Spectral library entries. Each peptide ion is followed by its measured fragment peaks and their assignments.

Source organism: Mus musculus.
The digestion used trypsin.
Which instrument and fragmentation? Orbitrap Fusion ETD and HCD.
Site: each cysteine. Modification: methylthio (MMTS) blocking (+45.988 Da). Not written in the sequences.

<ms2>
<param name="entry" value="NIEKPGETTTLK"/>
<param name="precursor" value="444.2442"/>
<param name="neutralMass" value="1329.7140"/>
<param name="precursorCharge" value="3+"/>
<mz_array>120.081 129.102 130.086 136.075 141.102 147.113 155.081 155.118 157.133 173.574 175.119 183.113 185.092 185.165 187.144 200.139 211.108 215.139 222.123 226.155 228.135 240.134 244.166 258.146 260.197 265.119 284.124 285.131 286.141 323.125 338.139 361.245 367.160 385.174 395.201 409.559 423.187 423.734 426.271 432.894 434.749 462.294 487.780 538.212 543.300 551.247 557.276 563.340 569.260 594.324 628.313 642.333 646.319 664.326 672.353 675.272 682.346 703.374 723.370 731.399 749.406 774.411 828.445 846.459</mz_array>
<intensity_array>8.28 100.00 24.60 19.32 17.08 31.32 3.68 13.02 5.41 18.20 17.58 9.83 6.38 5.46 5.42 39.45 3.88 5.16 8.28 5.72 3.70 31.47 9.31 3.74 12.96 7.15 9.36 4.26 6.71 9.43 11.34 10.53 4.05 5.88 5.41 6.62 5.85 18.76 9.23 4.62 3.97 15.81 9.18 8.81 7.20 4.14 4.60 16.27 5.44 4.94 3.69 6.01 5.52 5.07 5.06 6.56 4.17 15.14 5.52 4.85 18.40 17.92 11.62 74.22</intensity_array>
<assignment>"" "y_1-H2O" "y_1-NH3" "" "" "y_1" "" "" "" "" "" "" "" "" "" "a_2" "b_2-NH3" "" "" "" "b_2" "" "" "" "y_2" "" "internal-PGE" "" "" "" "" "y_3" "" "internal-PGET" "" "" "" "y_8++" "" "" "" "y_4" "y_9++" "" "y_10-H2O++" "" "" "y_5" "" "" "" "" "" "" "" "" "" "" "" "y_7-H2O" "y_7" "" "y_8-H2O" "y_8"</assignment>
</ms2>
How sure: near certain

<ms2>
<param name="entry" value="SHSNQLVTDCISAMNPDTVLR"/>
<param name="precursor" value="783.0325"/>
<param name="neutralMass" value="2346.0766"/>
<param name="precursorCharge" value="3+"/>
<mz_array>120.081 122.009 129.102 130.086 136.076 143.082 147.113 159.091 169.096 171.739 173.129 173.570 173.589 175.119 182.988 201.125 206.310 225.098 244.166 263.137 311.174 366.081 480.502 488.322 503.255 515.284 548.186 554.235 628.358 667.316 675.800 699.401 700.400 748.385 766.384 797.416 814.446 825.407 840.427 864.977 867.424 945.484 982.460 995.604 1012.579 1013.574 1016.525 1052.500 1103.548 1105.542 1131.457 1216.626</mz_array>
<intensity_array>15.31 8.65 16.80 9.97 14.07 7.46 8.29 26.44 7.15 5.66 6.77 62.84 32.74 9.85 6.12 9.64 8.01 10.68 26.32 8.97 9.23 9.89 7.09 25.88 9.65 18.77 8.27 12.40 9.80 34.79 17.03 7.99 100.00 9.04 27.08 10.44 47.71 10.93 8.40 11.32 9.27 41.99 18.09 10.73 11.53 14.20 29.37 11.67 51.37 17.27 23.16 9.34</intensity_array>
<assignment>"" "" "" "" "" "" "" "" "" "" "internal-VT-CO" "" "" "y_1" "" "internal-VT" "" "b_2" "" "" "" "internal-TDC" "" "y_4" "" "" "" "b_5" "" "b_6" "" "" "y_6" "b_7-H2O" "b_7" "y_7-NH3" "y_7" "" "" "" "b_8" "y_8" "b_9" "" "" "" "y_9" "" "y_10" "" "b_10" "y_11"</assignment>
</ms2>
How sure: near certain

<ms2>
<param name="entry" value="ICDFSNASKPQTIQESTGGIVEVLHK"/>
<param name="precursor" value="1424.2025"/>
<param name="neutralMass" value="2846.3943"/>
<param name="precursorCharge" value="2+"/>
<mz_array>129.102 158.241 158.295 158.351 173.580 216.133 251.150 266.160 284.170 378.113 397.255 496.322 535.213 625.365 667.183 684.209 724.432 726.256 752.274 779.286 780.269 797.294 849.289 866.317 867.307 884.325 951.553 982.533 983.528 995.401 1012.421 1026.065 1026.559 1052.598 1062.562 1112.554 1119.096 1139.637 1162.106 1162.615 1211.615 1226.622 1227.139 1235.645 1268.680 1337.651 1342.624 1351.148 1351.647 1360.157 1360.662 1379.717 1380.696 1396.734 1406.685 1415.200 1415.695 1451.664 1509.817 1610.875 1689.879 1708.789 1817.963 1835.979</mz_array>
<intensity_array>17.47 7.78 14.90 8.64 34.75 9.58 18.56 26.69 57.46 19.38 36.44 32.03 10.99 23.52 9.28 24.42 20.48 10.57 16.17 8.93 18.66 36.33 8.77 16.96 18.93 21.67 16.62 10.90 13.51 9.70 19.54 7.69 11.23 13.23 8.50 7.59 9.40 26.52 8.04 13.86 7.89 8.29 10.79 23.14 13.65 11.63 8.13 12.99 32.80 11.16 36.61 13.77 13.15 26.54 20.81 29.37 81.92 10.99 11.43 13.06 8.99 8.93 12.08 100.00</intensity_array>
<assignment>"y_1-H2O" "" "" "" "" "internal-SK" "internal-LH" "y_2-H2O" "y_2" "b_3" "y_3" "y_4" "" "y_5" "" "" "y_6" "b_6" "" "b_7-H2O" "b_7-NH3" "b_7" "" "b_8-H2O" "b_8-NH3" "b_8" "y_9" "y_18++" "" "b_9-NH3" "b_9" "y_19++" "y_19++ isotope" "y_10" "" "" "" "y_11" "y_22++" "y_22++ isotope" "" "" "y_23-NH3++" "y_23++" "y_12" "" "b_25-NH3++" "b_25++" "b_25++ isotope" "" "" "y_13-NH3" "" "y_13" "" "prec-H2O++" "prec-NH3++" "b_13" "y_14" "y_15" "" "" "y_17-H2O" "y_17"</assignment>
</ms2>
How sure: near certain